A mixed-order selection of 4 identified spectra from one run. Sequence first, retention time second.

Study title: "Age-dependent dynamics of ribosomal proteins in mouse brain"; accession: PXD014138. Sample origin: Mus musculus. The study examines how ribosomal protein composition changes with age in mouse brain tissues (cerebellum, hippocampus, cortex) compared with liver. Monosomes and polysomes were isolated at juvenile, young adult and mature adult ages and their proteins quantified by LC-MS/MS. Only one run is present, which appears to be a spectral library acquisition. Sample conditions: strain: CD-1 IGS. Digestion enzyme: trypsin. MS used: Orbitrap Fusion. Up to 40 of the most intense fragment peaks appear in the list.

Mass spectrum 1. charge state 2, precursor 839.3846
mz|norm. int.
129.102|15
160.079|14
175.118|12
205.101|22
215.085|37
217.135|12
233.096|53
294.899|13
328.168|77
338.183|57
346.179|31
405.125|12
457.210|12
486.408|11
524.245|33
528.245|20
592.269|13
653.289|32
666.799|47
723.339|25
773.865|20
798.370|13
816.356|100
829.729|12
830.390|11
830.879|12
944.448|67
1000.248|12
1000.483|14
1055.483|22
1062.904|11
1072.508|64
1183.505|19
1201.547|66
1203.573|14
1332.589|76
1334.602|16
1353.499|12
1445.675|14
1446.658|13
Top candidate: MTIMEQKYEGEYR
Match confidence: 99%
Fragment assignments: 175.118 [y1], 205.101 [a2], 215.085 [b2-H2O], 233.096 [b2], 328.168 [b3-H2O], 338.183 [y2], 346.179 [b3], 524.245 [y4], 528.245 [y8-NH3²⁺], 592.269 [y9-H2O²⁺], 653.289 [y5], 666.799 [y10²⁺], 723.339 [y11²⁺], 773.865 [y12²⁺], 816.356 [y6], 830.879 [prec-NH3²⁺], 944.448 [y7], 1055.483 [y8-NH3], 1072.508 [y8], 1201.547 [y9], 1332.589 [y10], 1445.675 [y11]
Recorded at 46.5 min

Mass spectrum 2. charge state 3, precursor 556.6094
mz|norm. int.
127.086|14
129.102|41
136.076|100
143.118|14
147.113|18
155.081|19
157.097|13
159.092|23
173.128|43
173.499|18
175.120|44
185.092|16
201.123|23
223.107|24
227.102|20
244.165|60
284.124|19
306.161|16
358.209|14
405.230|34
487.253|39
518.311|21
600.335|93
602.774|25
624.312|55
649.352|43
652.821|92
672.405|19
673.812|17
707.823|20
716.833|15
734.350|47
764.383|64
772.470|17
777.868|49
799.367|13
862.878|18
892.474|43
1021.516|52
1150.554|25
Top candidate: LSYGPEEKDMIVMR
Match confidence: 99%
Fragment assignments: 127.086 [internal GP-CO], 136.076 [immonium Y], 155.081 [internal GP], 173.128 [a2], 175.120 [y1], 201.123 [b2], 227.102 [internal PE], 284.124 [internal GPE], 306.161 [y2], 405.230 [y3], 518.311 [y4], 624.312 [y10²⁺], 649.352 [y5], 652.821 [y11²⁺], 734.350 [y12²⁺], 764.383 [y6], 777.868 [y13²⁺], 892.474 [y7], 1021.516 [y8], 1150.554 [y9]
Recorded at 54.5 min

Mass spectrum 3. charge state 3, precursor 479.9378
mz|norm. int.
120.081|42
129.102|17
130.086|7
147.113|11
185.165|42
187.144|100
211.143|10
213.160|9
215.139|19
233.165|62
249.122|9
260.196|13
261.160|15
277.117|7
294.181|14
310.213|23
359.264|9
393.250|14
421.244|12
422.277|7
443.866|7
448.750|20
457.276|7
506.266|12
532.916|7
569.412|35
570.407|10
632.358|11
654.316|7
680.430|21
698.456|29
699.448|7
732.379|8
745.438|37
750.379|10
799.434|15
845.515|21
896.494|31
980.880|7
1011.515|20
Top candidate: VLTIDPTEFKFK
Match confidence: 99%
Fragment assignments: 120.081 [immonium F], 129.102 [y1-H2O], 130.086 [y1-NH3], 147.113 [y1], 185.165 [a2], 213.160 [b2], 294.181 [y2], 422.277 [y3], 448.750 [y7²⁺], 506.266 [y8²⁺], 750.379 [internal PTEFKF], 799.434 [y6], 896.494 [y7], 1011.515 [y8]
Recorded at 65.5 min

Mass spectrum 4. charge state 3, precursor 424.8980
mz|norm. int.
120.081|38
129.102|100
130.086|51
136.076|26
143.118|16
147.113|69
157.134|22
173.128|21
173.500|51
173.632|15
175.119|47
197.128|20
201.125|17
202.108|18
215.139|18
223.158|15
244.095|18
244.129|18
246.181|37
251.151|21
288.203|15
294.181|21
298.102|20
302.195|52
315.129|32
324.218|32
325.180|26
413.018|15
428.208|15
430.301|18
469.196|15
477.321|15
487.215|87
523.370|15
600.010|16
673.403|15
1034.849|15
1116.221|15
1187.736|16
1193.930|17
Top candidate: KDQDLNEALVK
Match confidence: 99%
Fragment assignments: 129.102 [y1-H2O], 130.086 [y1-NH3], 147.113 [y1], 244.129 [b2], 246.181 [y2], 315.129 [internal NEA], 430.301 [y4], 487.215 [b4]
Recorded at 39.2 min